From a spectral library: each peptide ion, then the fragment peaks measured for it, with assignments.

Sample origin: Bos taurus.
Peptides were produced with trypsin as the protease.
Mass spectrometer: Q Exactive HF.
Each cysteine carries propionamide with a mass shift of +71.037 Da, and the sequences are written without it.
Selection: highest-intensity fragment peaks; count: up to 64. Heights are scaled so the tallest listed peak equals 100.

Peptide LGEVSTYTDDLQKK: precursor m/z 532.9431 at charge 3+
mass:110.072 | I:84
mass:115.087 | I:17
mass:117.103 | I:18
mass:120.081 | I:96
mass:129.103 | I:100 | assignment:y1-H2O
mass:130.087 | I:36 | assignment:y1-NH3
mass:136.076 | I:84 | assignment:immonium Y
mass:143.119 | I:29 | assignment:a2
mass:147.113 | I:62 | assignment:y1
mass:155.081 | I:14
mass:159.113 | I:19
mass:166.087 | I:16
mass:171.078 | I:15
mass:171.113 | I:60 | assignment:b2
mass:173.128 | I:14
mass:175.072 | I:22
mass:175.120 | I:50
mass:187.072 | I:46
mass:187.144 | I:38
mass:189.087 | I:16
mass:201.088 | I:23
mass:201.124 | I:37
mass:211.108 | I:17
mass:212.962 | I:33
mass:212.983 | I:25
mass:215.141 | I:17
mass:226.119 | I:23
mass:228.135 | I:22
mass:230.114 | I:29
mass:235.115 | I:16
mass:247.117 | I:21
mass:258.145 | I:16
mass:262.119 | I:18
mass:272.125 | I:17
mass:286.140 | I:27 | assignment:internal GEV
mass:288.204 | I:21
mass:300.155 | I:27 | assignment:b3
mass:365.222 | I:17
mass:424.217 | I:15
mass:464.773 | I:25
mass:524.304 | I:31
mass:553.267 | I:27
mass:573.278 | I:18
mass:581.797 | I:26
mass:590.796 | I:16 | assignment:y10-H2O++
mass:599.801 | I:60 | assignment:y10++
mass:649.341 | I:23 | assignment:y11++
mass:657.352 | I:19
mass:681.323 | I:61
mass:684.355 | I:18
mass:684.871 | I:18
mass:712.353 | I:37
mass:731.362 | I:17
mass:742.365 | I:32 | assignment:y13++
mass:746.409 | I:26 | assignment:y6
mass:806.403 | I:19
mass:847.449 | I:55 | assignment:y7
mass:865.460 | I:16
mass:928.550 | I:20
mass:939.938 | I:18
mass:1010.503 | I:29 | assignment:y8
mass:1111.568 | I:19 | assignment:y9
mass:1198.603 | I:35 | assignment:y10
mass:1305.012 | I:20
Est. probability: 99%

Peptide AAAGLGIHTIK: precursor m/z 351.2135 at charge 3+
mass:84.081 | I:9 | assignment:immonium K-NH3
mass:86.097 | I:100 | assignment:immonium L/I
mass:101.071 | I:5 | assignment:internal AG-CO
mass:110.072 | I:10 | assignment:immonium H
mass:115.087 | I:88 | assignment:a2
mass:120.081 | I:3
mass:129.066 | I:8 | assignment:internal AG
mass:129.102 | I:18 | assignment:y1-H2O
mass:130.086 | I:10 | assignment:y1-NH3
mass:136.075 | I:2
mass:143.081 | I:55 | assignment:b2
mass:143.118 | I:33 | assignment:internal GL-CO
mass:147.113 | I:20 | assignment:y1
mass:157.097 | I:2
mass:169.097 | I:2
mass:171.113 | I:8 | assignment:internal GL
mass:197.129 | I:2
mass:199.180 | I:7
mass:200.103 | I:7 | assignment:internal AAG
mass:214.118 | I:2 | assignment:b3
mass:220.109 | I:2
mass:226.117 | I:2
mass:227.175 | I:2
mass:228.134 | I:4 | assignment:internal GLG
mass:237.134 | I:4
mass:239.113 | I:4 | assignment:internal HT
mass:242.150 | I:3 | assignment:internal AGL
mass:248.160 | I:2
mass:249.656 | I:3 | assignment:y4++
mass:260.197 | I:4 | assignment:y2
mass:268.167 | I:2
mass:285.192 | I:3
mass:299.170 | I:4 | assignment:internal AGLG
mass:308.172 | I:4 | assignment:internal GIH
mass:334.707 | I:9 | assignment:y6++
mass:341.696 | I:4
mass:361.244 | I:10 | assignment:y3
mass:372.224 | I:4
mass:382.245 | I:2 | assignment:y7-H2O++
mass:391.253 | I:11 | assignment:y7++
mass:402.242 | I:2
mass:409.219 | I:7 | assignment:internal GIHT
mass:410.757 | I:2 | assignment:y8-H2O++
mass:419.760 | I:13 | assignment:y8++
mass:446.277 | I:2 | assignment:y9-H2O++
mass:455.279 | I:10 | assignment:y9++
mass:475.287 | I:8
mass:478.276 | I:2
mass:480.292 | I:5 | assignment:y4-H2O
mass:498.304 | I:11 | assignment:y4
mass:504.293 | I:9
mass:521.313 | I:2
mass:522.302 | I:5
mass:549.318 | I:2
mass:579.325 | I:3
mass:588.371 | I:2
mass:611.391 | I:6 | assignment:y5
mass:650.391 | I:5
mass:668.407 | I:37 | assignment:y6
mass:674.390 | I:2
mass:692.406 | I:2
mass:781.488 | I:5 | assignment:y7
mass:838.513 | I:8 | assignment:y8
mass:895.455 | I:3
Est. probability: 99%

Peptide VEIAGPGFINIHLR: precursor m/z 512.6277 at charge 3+
mass:120.081 | I:100 | assignment:immonium F
mass:127.087 | I:8 | assignment:internal GP-CO
mass:129.024 | I:8
mass:129.103 | I:16
mass:130.087 | I:10
mass:132.502 | I:9
mass:143.119 | I:10
mass:147.113 | I:11
mass:153.035 | I:8
mass:155.081 | I:12 | assignment:internal GP
mass:175.119 | I:21 | assignment:y1
mass:180.253 | I:9
mass:185.192 | I:10
mass:197.130 | I:11
mass:201.123 | I:56 | assignment:a2
mass:212.105 | I:13 | assignment:internal GPG
mass:229.118 | I:55 | assignment:b2
mass:246.711 | I:10
mass:288.203 | I:12 | assignment:y2
mass:303.571 | I:10
mass:313.148 | I:10
mass:328.194 | I:15
mass:355.770 | I:10
mass:361.704 | I:8
mass:365.220 | I:23
mass:425.266 | I:17 | assignment:y3
mass:444.270 | I:11
mass:533.810 | I:42 | assignment:y9++
mass:538.346 | I:11 | assignment:y4
mass:562.324 | I:17 | assignment:y10++
mass:562.820 | I:23
mass:652.388 | I:31 | assignment:y5
mass:655.376 | I:18
mass:765.475 | I:29 | assignment:y6
mass:912.905 | I:10
mass:969.561 | I:23 | assignment:y8
Est. probability: 99%